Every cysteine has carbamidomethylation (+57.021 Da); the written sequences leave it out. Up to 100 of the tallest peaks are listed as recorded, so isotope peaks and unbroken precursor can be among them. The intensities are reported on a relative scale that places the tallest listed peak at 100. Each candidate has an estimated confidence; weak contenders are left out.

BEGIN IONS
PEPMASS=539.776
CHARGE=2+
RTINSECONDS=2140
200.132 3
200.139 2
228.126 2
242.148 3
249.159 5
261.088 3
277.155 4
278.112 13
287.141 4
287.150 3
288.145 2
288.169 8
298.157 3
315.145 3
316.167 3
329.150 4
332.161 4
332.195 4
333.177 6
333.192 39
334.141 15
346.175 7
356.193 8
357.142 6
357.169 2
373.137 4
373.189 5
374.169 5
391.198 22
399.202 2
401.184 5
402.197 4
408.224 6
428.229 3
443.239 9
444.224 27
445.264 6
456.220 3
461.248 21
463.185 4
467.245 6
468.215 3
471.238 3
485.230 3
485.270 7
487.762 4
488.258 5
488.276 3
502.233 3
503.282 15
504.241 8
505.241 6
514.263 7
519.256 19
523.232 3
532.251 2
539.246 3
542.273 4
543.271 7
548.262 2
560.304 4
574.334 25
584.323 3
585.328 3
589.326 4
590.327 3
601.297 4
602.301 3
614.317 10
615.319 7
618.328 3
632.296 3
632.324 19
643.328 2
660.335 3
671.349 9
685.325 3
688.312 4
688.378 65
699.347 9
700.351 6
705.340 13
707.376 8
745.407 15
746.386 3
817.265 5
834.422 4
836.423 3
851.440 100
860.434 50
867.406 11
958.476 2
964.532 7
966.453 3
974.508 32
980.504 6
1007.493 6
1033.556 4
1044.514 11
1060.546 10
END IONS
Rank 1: AFDIEGLGEK [99%]
Modified residues: none
Chemical formula: C48H75N11O17
Monoisotopic mass: 1077.5342 Da
Residues the ladder does not order: G6-L7, G8-K10
Peak identities: 860.434 [y8]; 632.324 [y6]; 745.407 [y7]; 334.141 [b3]; 503.282 [y5]; 614.317 [y6-H2O]; 615.319 [y6-H2O 13C]; 485.270 [y5-H2O]; 1007.493 [y9]; 333.177 [y3]

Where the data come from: This sample is of Caulobacter vibrioides NA1000 origin. Sample conditions: strain: NA1000; material: whole cells. Digestion enzyme: trypsin. MS instrument: timsTOF Pro.